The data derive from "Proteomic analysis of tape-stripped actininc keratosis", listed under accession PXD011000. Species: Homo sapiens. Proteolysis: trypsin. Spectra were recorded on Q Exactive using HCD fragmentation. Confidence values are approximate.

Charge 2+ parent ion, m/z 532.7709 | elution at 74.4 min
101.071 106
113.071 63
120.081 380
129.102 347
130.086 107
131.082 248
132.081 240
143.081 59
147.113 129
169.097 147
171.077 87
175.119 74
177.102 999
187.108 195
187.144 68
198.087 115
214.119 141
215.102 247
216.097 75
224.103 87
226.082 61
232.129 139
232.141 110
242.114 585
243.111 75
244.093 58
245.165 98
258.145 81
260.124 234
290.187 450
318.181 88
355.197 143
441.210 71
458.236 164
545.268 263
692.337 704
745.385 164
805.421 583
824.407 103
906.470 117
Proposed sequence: [Carbamidomethyl]-TTIFSPEGR
Confidence: good
Formula: C46H73N13O16
Monoisotopic mass: 1063.5298 Da
Bond coverage: 7 of 8
Protein match: Proteasome subunit alpha type-4 (PSMA4, P25789)
Protein positions: 9-17
Protein's organism: Homo sapiens
Neutral mass: 1063.527 Da
Labelled peaks:
y1 +R 175.119
y2 +G 232.141
y4 +PE 458.236
y5 +S 545.268
y6 +F 692.337
y7 +I 805.421
y8 +T 906.470
b2 +[Carbamidomethyl]-TT 260.124
y4-17 441.210
b2-18 242.114
b3-18 355.197
a1 131.082
a2 232.129
Imm-F 120.081